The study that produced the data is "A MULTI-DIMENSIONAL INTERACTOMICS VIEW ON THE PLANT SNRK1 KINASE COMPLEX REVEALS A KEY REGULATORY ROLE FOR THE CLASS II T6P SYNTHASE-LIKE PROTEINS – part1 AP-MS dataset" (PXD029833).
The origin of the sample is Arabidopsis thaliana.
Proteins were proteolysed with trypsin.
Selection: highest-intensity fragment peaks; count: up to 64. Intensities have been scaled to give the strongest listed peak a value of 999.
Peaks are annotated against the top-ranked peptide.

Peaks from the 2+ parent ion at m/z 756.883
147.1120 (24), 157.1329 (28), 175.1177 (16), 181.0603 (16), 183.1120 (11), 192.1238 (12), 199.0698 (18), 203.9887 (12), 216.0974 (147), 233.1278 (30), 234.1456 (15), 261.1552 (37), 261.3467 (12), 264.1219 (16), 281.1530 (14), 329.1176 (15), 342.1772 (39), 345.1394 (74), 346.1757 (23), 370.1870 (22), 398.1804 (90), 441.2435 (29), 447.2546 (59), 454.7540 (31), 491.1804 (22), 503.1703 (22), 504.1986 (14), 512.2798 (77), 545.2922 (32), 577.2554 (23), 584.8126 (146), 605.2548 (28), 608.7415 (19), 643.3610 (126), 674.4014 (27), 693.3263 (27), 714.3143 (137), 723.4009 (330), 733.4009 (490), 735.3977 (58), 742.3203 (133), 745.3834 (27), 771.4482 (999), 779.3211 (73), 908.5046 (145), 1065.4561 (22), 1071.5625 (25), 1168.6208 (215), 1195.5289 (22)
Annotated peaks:
m/z 147.1120: y1+
m/z 674.4014: y5+
m/z 771.4482: y6+
m/z 908.5046: y7+
m/z 454.7540: y7++
m/z 1071.5625: y8+
m/z 1168.6208: y9+
m/z 584.8126: y9++
m/z 216.0974: b2+
m/z 345.1394: b3+
m/z 605.2548: b5+
m/z 742.3203: b6+
m/z 199.0698: b2-NH3+
m/z 577.2554: a5+
m/z 714.3143: a6+
m/z 398.1804: int PYH
ID: TNEPYHPPR(+14.02)PYK 85%
PTMs: methylation on R9 | Chemical formula: C70H101N19O19 | Calculated monoisotopic mass: 1511.7521 Da | Intensity explained: 56% | Bond coverage: 7 of 11 | Neutral mass: 1511.751 Da